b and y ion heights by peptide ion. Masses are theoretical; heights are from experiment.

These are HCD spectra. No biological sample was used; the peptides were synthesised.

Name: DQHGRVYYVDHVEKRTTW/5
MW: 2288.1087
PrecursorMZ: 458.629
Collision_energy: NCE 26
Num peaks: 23
205.0972 100 y1
244.0928 9 b2
297.6408 3 b5^2
346.1979 3 y5^2
347.1750 3 b6^2
352.8577 12 y8^3
381.1517 4 b3
410.7192 3 y6^2
428.7067 9 b7^2
457.5461 6 b11^3
460.2534 16 y7^2
510.2383 16 b8^2
528.7829 18 y8^2
559.7725 4 b9^2
563.2936 4 y4
586.2964 21 y9^2
617.2860 14 b10^2
635.8306 5 y10^2
636.9954 2 y15^3
685.8154 3 b11^2
691.3886 4 y5
717.3622 2 y11^2
820.4312 5 y6

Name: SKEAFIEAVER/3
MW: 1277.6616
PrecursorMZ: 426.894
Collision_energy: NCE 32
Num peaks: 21
173.0921 4 b3^2
175.1190 47 y1
202.1186 6 y3^2
216.1343 12 b2
237.6372 2 y4^2
282.1448 5 b5^2
304.1616 42 y2
338.6869 1 b6^2
345.1768 8 b3
358.7005 1 y6^2
403.2299 48 y3
416.2140 13 b4
432.2347 1 y7^2
438.7267 1 b8^2
474.2671 100 y4
563.2824 51 b5
603.3097 93 y5
676.3665 11 b6
716.3937 5 y6
805.4091 2 b7
876.4462 1 b8

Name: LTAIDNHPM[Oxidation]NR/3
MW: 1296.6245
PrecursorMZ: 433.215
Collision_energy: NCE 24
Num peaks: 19
175.1190 1 y1
215.1390 16 b2
267.1287 1 y4^2
286.1761 1 b3
289.1619 1 y2
335.6581 1 y5^2
383.1981 1 b7^2
392.6796 6 y6^2
399.2602 1 b4
436.1973 1 y3
450.1931 12 y7^2
506.7351 19 y8^2
533.2501 15 y4
542.2537 100 y9^2
592.7775 54 y10^2
670.3090 2 y5
784.3519 1 y6
899.3788 2 y7
1012.4629 1 y8

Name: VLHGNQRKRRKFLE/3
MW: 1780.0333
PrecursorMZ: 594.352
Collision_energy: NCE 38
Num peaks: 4
148.0604 31 y1
350.2187 38 b3
716.4182 96 y11^2
784.9477 100 y12^2

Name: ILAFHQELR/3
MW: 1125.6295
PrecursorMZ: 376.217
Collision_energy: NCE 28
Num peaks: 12
175.1190 14 y1
227.1754 13 b2
288.2030 25 y2
341.6852 100 y5^2
415.2194 49 y6^2
417.2456 13 y3
450.7379 87 y7^2
507.2800 66 y8^2
545.3042 51 y4
682.3631 39 y5
829.4315 17 y6
900.4686 6 y7

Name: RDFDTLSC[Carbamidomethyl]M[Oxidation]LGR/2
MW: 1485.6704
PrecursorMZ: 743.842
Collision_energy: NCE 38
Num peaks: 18
175.1190 45 y1
232.1404 8 y2
272.1353 30 b2
345.2245 10 y3
374.6848 4 b6^2
418.2009 4 b7^2
419.2037 7 b3
534.2307 100 b4
635.2784 19 b5
652.2905 3 y5
739.3226 3 y6
748.3624 16 b6
835.3945 14 b7
852.4066 3 y7
953.4543 6 y8
995.4251 12 b8
1068.4812 2 y9
1142.4604 3 b9

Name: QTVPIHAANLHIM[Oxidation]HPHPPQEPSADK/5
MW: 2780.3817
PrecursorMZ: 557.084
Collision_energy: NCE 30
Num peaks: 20
147.1128 26 y1
230.1135 4 b2
259.1345 6 y5^2
262.1397 10 y2
329.1819 3 b3
420.2089 5 y4
436.2114 13 y8^2
484.7378 100 y9^2
517.2617 43 y5
601.7936 10 y11^2
646.3043 4 y6
678.9987 11 y18^3
702.6777 39 y19^3
743.8408 20 y13^2
748.3640 47 y20^3
774.3629 3 y7
800.3828 15 y14^2
818.4096 12 y22^3
871.4156 21 y8
968.4683 24 y9

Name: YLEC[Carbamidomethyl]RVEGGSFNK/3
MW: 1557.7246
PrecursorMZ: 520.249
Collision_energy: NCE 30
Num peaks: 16
131.0815 1 y2^2
147.1128 10 y1
261.1557 8 y2
277.1547 9 b2
361.6682 2 b5^2
408.2242 2 y3
495.2562 2 y4
552.2776 1 y5
577.2746 26 y10^2
609.2991 8 y6
641.7959 100 y11^2
698.3379 45 y12^2
722.3290 1 b5
738.3417 3 y7
837.4101 1 y8
1151.5150 1 b10